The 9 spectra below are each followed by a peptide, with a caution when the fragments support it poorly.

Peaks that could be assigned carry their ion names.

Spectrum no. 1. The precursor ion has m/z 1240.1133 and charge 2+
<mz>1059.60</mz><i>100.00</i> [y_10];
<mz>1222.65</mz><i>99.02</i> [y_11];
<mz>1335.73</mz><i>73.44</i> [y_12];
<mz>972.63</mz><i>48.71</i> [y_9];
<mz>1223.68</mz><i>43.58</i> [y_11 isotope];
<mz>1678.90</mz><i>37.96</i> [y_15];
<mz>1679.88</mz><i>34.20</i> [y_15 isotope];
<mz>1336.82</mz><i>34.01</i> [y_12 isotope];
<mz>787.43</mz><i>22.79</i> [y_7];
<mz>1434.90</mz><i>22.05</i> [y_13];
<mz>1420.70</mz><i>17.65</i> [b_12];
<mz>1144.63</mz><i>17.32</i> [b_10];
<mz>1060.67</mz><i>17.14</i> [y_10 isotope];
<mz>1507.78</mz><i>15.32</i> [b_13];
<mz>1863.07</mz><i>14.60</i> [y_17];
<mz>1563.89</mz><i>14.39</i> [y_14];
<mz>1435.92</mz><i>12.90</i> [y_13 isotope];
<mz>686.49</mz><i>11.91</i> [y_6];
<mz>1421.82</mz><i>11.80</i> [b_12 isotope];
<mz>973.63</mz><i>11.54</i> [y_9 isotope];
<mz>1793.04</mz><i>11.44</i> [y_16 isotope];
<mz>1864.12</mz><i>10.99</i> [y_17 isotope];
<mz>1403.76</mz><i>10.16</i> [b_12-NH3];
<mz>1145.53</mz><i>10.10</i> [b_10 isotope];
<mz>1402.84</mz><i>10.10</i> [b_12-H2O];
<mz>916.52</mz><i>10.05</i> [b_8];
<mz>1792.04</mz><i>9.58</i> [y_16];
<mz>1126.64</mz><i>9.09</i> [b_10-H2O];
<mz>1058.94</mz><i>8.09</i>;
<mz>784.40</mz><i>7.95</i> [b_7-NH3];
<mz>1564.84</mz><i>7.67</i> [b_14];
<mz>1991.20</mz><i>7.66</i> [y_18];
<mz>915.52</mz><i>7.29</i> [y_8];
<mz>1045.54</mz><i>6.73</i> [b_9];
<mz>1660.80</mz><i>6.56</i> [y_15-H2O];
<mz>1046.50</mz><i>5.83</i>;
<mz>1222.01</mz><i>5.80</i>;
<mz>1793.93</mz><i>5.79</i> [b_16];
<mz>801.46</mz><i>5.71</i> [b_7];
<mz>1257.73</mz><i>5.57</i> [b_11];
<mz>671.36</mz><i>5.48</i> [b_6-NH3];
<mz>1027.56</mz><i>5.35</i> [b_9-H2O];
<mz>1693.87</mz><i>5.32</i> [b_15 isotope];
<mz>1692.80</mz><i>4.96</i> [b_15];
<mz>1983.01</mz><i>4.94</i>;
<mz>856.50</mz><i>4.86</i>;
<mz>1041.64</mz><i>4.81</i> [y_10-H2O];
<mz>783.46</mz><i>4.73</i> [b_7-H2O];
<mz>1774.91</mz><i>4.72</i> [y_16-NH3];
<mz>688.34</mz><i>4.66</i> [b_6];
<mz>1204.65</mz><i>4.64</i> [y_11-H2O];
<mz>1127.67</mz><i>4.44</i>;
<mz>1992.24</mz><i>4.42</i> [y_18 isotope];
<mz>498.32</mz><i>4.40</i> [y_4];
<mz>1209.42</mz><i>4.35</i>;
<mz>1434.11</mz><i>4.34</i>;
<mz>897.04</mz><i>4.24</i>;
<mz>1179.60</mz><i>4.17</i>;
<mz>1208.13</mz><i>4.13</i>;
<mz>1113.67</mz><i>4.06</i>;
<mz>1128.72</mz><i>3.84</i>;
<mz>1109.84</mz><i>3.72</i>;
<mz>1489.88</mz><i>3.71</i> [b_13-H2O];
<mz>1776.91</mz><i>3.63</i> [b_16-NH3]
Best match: C(cam)QSLQAIDEVLYSGQTGMLSLR(+10)
Certainty: 99%
Other candidates: n/a

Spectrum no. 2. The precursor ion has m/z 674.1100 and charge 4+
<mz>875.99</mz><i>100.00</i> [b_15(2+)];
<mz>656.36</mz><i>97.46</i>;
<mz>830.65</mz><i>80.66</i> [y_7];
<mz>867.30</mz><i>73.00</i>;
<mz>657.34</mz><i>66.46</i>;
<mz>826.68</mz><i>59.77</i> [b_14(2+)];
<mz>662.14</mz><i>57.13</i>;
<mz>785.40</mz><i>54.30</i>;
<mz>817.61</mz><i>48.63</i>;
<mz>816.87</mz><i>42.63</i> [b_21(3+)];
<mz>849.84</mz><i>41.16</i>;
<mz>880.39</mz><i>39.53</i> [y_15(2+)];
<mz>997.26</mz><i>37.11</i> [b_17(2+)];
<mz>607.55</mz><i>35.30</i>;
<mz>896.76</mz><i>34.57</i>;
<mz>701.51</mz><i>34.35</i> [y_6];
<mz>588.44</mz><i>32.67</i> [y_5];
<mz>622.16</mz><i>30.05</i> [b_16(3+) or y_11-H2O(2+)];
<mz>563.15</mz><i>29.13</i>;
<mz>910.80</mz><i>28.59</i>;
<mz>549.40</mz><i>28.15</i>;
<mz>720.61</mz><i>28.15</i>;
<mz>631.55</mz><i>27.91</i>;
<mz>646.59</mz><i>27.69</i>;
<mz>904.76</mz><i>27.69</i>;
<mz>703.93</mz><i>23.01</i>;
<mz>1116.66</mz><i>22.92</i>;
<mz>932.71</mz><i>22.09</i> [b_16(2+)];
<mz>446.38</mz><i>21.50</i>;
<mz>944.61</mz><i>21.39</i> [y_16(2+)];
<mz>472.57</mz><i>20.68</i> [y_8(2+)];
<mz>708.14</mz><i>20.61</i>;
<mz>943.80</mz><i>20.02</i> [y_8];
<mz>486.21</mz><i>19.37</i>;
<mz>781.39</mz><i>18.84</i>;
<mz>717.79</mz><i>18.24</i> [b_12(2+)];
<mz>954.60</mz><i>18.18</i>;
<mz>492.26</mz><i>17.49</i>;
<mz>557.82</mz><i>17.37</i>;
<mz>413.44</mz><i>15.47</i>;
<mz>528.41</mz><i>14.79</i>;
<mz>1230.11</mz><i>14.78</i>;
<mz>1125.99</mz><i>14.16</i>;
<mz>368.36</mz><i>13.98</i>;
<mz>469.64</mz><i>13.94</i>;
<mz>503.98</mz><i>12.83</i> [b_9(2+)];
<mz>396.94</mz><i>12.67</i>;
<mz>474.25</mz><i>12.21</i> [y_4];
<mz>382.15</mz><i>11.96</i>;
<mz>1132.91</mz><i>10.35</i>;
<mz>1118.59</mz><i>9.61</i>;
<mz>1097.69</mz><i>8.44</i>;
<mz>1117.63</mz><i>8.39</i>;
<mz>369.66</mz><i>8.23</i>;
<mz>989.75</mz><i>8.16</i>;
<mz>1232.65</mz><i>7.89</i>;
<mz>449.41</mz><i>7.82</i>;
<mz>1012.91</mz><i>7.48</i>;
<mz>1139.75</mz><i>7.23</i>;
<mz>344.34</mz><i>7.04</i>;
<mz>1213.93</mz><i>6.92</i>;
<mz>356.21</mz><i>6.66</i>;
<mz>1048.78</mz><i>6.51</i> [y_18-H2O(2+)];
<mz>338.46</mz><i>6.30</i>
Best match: ANHEQIIEAIKE(cam)MSVLELNDLVK
Certainty: 30%
Other candidates: ANHEQIIEAIK(cam)EMSVLELNDLVK (prob. 30%); ANHEQIIE(cam)AIKEMSVLELNDLVK (prob. 5%); something unlisted (prob. 35%)

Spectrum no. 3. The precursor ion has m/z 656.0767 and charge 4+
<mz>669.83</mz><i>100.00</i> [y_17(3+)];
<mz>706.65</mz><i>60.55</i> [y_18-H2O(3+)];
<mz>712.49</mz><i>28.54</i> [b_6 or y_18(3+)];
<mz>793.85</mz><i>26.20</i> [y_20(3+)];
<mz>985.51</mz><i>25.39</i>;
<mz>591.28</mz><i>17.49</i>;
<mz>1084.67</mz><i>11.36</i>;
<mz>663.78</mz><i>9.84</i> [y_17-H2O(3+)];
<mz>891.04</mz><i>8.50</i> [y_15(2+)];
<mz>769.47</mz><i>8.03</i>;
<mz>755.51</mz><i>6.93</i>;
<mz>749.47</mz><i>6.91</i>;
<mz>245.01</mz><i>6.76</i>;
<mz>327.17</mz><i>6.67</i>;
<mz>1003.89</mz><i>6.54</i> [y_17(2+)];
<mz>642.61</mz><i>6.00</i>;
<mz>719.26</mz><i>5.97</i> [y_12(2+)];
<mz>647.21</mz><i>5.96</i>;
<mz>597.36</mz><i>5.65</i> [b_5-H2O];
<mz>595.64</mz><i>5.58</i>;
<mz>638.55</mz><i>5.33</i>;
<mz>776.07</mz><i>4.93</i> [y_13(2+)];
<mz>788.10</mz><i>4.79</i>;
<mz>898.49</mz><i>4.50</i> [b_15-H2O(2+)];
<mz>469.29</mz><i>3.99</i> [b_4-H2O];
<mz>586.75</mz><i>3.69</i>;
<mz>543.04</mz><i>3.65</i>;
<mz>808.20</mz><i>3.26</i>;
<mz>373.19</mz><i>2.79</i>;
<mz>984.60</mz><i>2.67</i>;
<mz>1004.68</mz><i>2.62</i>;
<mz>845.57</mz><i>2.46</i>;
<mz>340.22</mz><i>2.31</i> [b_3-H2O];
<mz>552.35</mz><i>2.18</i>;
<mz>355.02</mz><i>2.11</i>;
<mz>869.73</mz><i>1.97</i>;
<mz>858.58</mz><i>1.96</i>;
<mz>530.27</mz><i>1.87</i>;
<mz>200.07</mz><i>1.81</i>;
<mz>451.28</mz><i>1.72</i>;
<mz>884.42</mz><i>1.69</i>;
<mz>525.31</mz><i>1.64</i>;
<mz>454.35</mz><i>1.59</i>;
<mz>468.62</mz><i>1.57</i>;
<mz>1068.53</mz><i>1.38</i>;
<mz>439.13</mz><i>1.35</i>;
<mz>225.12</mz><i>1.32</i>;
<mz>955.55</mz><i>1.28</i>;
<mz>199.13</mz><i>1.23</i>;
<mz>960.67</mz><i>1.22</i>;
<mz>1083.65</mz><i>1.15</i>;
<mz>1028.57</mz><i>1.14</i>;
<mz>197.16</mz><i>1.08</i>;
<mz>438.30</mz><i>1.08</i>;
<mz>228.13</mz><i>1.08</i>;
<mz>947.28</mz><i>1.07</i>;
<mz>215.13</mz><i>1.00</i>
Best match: EIDEQPETELLSEYHSFK(+8)PVGR(+10)
Certainty: 90%
Other candidates: n/a

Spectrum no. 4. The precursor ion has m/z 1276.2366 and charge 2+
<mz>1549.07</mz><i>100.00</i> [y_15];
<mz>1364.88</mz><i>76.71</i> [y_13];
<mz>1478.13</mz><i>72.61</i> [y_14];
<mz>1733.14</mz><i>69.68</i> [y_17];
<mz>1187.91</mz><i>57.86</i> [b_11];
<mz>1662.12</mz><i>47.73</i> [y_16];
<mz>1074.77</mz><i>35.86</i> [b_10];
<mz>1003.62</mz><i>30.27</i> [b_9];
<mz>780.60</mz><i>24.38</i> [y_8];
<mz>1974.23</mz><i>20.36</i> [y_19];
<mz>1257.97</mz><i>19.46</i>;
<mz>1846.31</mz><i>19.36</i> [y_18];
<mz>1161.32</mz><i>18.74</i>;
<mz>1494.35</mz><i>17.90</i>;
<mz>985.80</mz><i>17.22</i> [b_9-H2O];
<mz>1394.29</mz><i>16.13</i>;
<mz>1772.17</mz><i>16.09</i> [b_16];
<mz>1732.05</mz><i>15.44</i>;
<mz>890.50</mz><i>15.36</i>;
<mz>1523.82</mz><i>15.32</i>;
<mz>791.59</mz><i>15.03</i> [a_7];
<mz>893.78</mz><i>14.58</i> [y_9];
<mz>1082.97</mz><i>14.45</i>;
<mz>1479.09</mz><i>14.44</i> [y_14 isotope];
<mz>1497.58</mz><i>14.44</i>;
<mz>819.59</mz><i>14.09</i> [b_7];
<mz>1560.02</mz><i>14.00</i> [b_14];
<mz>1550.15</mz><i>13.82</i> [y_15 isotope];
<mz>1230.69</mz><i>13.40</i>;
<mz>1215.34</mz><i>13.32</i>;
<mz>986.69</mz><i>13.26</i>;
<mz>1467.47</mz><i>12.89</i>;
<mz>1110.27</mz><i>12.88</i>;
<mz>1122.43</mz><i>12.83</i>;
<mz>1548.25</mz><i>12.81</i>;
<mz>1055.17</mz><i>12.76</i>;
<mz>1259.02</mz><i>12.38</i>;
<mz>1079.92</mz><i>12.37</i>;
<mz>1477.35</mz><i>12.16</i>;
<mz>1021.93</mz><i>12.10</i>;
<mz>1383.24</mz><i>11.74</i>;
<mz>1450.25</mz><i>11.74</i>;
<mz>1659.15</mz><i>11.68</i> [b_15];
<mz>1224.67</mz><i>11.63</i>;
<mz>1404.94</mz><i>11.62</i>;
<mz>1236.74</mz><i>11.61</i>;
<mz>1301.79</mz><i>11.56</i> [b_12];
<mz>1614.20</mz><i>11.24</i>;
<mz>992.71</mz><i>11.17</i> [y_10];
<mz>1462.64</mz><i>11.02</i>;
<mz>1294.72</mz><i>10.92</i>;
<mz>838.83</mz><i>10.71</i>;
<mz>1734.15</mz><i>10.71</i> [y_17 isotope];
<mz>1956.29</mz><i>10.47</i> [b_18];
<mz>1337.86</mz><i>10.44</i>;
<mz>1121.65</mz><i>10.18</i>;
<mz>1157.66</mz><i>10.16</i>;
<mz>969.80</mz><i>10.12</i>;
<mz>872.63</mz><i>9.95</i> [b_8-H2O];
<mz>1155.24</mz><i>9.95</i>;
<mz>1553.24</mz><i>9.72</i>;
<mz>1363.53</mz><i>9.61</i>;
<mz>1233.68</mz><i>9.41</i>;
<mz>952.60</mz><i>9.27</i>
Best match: K(+8)VVQDQIALAINEEVLALEAAGIK(+8)
Certainty: 99%
Other candidates: n/a

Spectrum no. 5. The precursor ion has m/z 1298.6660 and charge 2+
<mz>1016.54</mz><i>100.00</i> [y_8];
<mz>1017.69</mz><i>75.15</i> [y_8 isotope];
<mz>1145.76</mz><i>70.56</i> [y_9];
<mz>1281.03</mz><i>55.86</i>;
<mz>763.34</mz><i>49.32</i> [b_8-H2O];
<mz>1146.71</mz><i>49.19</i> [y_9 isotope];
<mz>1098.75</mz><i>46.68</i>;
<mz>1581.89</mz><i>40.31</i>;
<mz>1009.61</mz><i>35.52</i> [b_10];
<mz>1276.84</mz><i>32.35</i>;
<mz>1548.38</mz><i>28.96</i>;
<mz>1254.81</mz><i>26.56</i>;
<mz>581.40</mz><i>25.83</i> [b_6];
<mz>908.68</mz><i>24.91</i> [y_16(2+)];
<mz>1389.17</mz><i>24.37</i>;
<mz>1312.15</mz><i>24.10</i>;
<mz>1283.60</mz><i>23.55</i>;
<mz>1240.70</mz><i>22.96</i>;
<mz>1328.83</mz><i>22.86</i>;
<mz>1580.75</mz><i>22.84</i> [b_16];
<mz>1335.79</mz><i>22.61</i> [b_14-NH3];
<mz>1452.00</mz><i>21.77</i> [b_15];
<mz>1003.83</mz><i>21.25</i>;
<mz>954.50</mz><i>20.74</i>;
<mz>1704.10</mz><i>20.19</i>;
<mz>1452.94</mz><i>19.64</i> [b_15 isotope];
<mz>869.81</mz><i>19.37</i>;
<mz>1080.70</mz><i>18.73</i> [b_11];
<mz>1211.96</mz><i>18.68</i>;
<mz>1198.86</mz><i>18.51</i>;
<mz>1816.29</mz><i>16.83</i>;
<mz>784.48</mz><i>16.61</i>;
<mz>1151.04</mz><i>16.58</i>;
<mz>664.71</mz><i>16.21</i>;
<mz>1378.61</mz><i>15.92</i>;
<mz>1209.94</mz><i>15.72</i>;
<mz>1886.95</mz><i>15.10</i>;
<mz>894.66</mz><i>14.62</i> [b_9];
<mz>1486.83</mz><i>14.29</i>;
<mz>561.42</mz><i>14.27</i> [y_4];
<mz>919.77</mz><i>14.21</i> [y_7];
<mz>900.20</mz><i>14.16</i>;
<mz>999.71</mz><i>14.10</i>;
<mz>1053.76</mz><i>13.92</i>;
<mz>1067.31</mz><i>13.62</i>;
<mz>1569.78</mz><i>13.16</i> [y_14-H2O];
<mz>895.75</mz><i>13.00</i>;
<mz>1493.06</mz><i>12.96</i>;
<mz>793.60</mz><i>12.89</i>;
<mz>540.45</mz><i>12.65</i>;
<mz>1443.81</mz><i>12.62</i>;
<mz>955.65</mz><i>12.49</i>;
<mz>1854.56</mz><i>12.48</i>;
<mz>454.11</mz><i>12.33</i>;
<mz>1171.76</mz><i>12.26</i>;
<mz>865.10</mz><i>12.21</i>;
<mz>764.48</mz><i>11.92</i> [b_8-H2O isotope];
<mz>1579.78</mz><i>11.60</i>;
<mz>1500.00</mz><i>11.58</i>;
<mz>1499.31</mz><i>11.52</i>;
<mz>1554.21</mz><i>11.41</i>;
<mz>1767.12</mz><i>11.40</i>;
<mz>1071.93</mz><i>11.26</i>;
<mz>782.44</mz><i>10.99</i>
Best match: (+26)-VLDGAVTVLDAQSGVEPQTETVWR
Certainty: 40%
Other candidates: something unlisted (prob. 60%)

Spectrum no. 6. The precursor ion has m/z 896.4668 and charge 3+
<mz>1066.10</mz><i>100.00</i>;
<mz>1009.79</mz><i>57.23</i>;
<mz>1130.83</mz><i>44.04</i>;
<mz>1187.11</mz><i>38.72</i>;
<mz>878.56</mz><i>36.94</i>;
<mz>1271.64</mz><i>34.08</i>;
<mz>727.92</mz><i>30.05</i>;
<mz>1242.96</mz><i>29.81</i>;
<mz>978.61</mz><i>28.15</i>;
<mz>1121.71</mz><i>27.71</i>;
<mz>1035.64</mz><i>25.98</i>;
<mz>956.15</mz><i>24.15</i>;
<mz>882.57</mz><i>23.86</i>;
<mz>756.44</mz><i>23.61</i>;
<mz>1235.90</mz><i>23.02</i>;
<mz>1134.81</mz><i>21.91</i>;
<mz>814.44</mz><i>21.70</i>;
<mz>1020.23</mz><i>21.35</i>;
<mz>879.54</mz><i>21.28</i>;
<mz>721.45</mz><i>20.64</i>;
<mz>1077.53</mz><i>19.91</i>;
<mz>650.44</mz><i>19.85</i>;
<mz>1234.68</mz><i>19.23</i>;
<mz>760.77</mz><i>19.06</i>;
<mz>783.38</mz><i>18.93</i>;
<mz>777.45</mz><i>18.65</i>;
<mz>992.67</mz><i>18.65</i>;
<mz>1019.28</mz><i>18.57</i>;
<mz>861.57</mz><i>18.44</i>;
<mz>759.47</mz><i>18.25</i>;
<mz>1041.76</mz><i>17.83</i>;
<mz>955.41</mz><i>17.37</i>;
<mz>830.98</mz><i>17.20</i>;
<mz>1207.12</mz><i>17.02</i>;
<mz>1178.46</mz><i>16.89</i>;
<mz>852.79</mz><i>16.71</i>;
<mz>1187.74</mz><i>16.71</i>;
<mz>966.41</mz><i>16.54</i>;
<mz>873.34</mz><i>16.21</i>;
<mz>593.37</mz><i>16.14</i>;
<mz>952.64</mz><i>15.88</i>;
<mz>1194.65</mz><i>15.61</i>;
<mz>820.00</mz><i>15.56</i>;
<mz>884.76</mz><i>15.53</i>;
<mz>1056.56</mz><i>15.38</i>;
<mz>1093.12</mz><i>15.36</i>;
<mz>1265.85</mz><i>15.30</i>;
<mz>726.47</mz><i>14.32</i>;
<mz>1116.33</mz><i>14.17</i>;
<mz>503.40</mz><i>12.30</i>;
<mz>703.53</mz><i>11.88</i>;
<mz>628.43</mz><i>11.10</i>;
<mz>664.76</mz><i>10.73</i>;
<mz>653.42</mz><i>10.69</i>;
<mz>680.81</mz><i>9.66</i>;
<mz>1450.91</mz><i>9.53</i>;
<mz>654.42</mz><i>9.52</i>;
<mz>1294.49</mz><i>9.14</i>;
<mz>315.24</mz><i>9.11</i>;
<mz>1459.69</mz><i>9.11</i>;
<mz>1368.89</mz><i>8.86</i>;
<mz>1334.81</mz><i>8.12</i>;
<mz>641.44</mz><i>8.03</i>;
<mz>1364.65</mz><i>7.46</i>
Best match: unassigned

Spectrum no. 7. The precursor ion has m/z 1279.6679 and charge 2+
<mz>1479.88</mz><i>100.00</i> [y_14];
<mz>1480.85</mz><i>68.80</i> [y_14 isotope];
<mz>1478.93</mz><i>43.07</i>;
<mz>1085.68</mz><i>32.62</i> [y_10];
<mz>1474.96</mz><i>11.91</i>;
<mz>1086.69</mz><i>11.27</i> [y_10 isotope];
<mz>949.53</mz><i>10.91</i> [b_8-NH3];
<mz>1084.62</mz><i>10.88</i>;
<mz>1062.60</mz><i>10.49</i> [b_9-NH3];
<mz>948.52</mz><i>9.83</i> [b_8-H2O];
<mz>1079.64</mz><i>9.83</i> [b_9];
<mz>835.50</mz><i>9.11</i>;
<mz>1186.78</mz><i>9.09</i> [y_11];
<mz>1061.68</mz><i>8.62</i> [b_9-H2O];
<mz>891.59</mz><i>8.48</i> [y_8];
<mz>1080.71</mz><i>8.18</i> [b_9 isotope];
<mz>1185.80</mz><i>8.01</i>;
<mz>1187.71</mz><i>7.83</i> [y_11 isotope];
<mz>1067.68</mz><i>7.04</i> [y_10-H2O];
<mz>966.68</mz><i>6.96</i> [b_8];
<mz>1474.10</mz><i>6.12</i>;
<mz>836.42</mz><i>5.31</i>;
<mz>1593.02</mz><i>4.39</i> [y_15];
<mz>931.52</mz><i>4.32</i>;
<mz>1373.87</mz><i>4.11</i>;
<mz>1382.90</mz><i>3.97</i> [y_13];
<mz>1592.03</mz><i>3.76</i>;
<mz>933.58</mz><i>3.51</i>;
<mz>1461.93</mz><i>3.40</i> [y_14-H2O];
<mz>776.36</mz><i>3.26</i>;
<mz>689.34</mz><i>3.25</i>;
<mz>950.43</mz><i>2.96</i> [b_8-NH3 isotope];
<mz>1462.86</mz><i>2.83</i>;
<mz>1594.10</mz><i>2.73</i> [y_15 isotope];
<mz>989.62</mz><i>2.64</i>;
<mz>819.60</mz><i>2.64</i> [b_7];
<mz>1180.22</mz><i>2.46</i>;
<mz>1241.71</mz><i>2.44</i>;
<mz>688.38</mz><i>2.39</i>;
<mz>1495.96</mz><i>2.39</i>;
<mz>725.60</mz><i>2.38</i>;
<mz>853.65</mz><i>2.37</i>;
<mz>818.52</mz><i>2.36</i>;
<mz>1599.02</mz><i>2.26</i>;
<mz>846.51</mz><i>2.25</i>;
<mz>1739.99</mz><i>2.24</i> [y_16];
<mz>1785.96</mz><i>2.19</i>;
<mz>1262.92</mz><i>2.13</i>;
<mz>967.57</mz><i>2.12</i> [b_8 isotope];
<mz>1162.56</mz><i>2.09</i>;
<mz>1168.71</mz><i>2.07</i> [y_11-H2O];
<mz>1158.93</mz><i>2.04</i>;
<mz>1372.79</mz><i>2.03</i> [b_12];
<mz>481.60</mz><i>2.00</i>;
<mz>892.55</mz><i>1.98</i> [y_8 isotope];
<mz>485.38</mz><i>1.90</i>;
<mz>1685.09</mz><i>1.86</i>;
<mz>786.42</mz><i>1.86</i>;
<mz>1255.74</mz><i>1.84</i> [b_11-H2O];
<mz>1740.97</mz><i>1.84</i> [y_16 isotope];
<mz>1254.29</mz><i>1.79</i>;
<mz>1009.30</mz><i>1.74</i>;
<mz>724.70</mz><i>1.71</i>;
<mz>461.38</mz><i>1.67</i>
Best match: ISFNDIEFLPPVTPPN(deam)NVIAFGR
Certainty: 65%
Other candidates: ISFNDIEFLPPVTPPNN(deam)VIAFGR (prob. 15%); something unlisted (prob. 20%)

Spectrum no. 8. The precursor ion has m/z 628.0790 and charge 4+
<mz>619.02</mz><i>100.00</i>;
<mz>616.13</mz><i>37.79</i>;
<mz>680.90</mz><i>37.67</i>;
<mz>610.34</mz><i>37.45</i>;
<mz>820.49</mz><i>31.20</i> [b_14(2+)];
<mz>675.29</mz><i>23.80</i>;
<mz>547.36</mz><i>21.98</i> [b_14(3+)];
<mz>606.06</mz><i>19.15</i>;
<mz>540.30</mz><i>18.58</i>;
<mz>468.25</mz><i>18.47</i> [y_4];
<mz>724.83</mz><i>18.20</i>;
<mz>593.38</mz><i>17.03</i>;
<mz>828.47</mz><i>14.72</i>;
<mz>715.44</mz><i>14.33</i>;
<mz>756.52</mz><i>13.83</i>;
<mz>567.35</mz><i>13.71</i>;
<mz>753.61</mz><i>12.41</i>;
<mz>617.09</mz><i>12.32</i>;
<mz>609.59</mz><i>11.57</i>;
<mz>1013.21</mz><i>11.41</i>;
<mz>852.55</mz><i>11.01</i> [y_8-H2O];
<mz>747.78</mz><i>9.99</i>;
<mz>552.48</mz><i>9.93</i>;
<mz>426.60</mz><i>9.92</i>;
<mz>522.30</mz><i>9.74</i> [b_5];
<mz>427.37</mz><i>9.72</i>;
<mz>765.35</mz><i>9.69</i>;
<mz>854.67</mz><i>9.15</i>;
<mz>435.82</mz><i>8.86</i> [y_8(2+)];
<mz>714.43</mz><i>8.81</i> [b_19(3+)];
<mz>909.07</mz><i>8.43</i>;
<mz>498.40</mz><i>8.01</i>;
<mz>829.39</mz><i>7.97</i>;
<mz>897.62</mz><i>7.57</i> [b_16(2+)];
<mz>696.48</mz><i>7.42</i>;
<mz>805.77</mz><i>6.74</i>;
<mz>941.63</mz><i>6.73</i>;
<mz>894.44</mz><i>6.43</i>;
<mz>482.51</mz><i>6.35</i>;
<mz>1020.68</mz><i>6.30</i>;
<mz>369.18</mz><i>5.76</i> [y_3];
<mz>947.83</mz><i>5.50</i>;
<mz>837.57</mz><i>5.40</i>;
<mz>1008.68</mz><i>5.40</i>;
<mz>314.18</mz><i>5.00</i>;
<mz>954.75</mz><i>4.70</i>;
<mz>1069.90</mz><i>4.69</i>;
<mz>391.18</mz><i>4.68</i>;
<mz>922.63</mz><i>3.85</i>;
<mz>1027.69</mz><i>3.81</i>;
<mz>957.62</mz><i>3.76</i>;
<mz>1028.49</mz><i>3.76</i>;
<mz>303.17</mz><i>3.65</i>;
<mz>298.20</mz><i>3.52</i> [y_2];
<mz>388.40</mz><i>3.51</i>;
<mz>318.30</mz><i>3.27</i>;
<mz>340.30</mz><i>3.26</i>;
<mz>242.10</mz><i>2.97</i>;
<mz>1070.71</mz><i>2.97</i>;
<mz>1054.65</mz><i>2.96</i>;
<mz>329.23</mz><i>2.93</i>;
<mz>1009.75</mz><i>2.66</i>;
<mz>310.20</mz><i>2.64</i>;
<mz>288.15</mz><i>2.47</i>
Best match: AHIEAWEK(+8)EHGTIEPGTFVALR(+10)
Certainty: 70%
Other candidates: something unlisted (prob. 30%)

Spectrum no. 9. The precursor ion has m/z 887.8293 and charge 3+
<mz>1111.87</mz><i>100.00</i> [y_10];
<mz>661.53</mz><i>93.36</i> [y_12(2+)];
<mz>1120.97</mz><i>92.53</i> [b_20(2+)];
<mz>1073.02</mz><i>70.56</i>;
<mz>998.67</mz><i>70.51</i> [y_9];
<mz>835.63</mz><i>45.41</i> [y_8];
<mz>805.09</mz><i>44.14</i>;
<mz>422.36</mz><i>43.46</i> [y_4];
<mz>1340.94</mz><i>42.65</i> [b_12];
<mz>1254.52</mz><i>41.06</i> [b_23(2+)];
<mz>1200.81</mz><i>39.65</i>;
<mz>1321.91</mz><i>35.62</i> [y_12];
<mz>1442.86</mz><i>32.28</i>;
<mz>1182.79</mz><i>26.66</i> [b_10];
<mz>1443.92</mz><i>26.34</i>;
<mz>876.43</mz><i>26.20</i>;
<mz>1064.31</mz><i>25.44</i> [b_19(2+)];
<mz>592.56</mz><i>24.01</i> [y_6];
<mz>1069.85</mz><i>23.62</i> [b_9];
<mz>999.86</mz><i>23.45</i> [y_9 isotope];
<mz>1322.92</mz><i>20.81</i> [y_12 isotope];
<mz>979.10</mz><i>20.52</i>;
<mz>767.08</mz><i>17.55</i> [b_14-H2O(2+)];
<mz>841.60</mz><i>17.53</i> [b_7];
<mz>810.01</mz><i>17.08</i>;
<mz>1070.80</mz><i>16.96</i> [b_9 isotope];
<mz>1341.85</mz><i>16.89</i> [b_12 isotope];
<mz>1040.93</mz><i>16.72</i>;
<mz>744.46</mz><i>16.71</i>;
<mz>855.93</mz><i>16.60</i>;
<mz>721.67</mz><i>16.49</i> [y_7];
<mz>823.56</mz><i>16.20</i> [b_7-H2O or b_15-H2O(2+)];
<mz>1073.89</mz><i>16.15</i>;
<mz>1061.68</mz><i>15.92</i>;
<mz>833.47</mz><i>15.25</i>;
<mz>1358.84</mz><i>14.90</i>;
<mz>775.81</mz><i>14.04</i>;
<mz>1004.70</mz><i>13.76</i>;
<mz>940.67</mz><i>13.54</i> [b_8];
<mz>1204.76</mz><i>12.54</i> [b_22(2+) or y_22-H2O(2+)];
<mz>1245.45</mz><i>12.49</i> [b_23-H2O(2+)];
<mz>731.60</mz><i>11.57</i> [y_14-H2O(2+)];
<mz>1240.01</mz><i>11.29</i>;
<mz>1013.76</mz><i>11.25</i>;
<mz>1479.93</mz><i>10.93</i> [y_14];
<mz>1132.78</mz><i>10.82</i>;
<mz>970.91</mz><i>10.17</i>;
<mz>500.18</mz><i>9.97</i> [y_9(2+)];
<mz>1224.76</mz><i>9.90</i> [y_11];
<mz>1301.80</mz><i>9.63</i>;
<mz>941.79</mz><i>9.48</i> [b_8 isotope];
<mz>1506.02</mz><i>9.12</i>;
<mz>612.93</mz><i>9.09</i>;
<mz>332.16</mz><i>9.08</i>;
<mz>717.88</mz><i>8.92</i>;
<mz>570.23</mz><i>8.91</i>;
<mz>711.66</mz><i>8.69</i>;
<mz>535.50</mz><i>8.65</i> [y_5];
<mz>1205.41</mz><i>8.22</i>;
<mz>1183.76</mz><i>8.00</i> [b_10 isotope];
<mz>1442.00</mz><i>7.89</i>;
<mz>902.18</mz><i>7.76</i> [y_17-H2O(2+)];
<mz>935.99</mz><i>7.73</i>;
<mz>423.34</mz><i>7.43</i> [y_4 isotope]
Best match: VK(+8)DYVDIVEIGTPIIYNEGLPAVK(+8)
Certainty: 99%
Other candidates: n/a

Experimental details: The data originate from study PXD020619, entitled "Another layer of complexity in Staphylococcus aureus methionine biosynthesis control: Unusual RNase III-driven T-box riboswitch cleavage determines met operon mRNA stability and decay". The sample was obtained from Staphylococcus aureus subsp. aureus str. Newman. enzyme=trypsin. Fragment m/z values are accurate only to about 0.5.